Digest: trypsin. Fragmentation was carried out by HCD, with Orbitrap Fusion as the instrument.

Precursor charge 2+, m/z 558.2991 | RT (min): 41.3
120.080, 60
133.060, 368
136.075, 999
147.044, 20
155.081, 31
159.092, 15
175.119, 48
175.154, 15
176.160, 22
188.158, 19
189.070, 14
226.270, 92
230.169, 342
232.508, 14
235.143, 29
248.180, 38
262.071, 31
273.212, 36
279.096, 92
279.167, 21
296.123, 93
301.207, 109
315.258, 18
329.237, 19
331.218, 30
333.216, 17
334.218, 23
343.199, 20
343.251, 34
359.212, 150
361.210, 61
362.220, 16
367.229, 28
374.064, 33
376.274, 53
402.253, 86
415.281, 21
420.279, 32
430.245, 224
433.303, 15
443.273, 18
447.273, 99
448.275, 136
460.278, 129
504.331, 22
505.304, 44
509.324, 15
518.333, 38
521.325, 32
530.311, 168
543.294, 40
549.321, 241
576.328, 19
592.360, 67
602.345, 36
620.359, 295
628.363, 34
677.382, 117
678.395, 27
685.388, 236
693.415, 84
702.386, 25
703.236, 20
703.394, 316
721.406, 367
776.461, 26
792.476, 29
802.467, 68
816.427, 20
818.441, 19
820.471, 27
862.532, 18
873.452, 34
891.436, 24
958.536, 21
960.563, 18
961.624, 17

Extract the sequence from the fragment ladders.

The precursor at m/z 558.2991, charge 2+, has a neutral mass of 1114.584 Da.

b ladder from the N-terminus, baseline proton = 1.007:
b1 301.207: +300.200 = A with the terminal +229.16
b2 448.275: +147.068 = F
b3 549.321: +101.046 = T
b4 620.359: +71.038 = A
b5 721.406: +101.047 = T
b6 820.471: +99.065 = V
Remaining mass between the last b ion and MH+ - H2O: 277.11 = a gap consistent with N + Y

Together the steps give [+229.1629]-AFTATV(277.11 Da), with each open stretch written as its mass.

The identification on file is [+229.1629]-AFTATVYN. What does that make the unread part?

Gap 277.11 -> YN (277.106)
Whole peptide: calculated 1114.586 Da, measured 1114.584.

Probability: 0.99
Assigned peaks: {"120.080": "imm. F", "133.060": "y1", "136.075": "imm. Y", "230.169": "intact tag", "273.212": "a1", "279.096": "y2-NH3", "296.123": "y2", "301.207": "b1", "420.279": "a2", "448.275": "b2", "521.325": "a3", "549.321": "b3", "592.360": "a4", "602.345": "b4-H2O", "620.359": "b4", "693.415": "a5", "703.394": "b5-H2O", "721.406": "b5", "792.476": "a6", "802.467": "b6-H2O", "820.471": "b6"}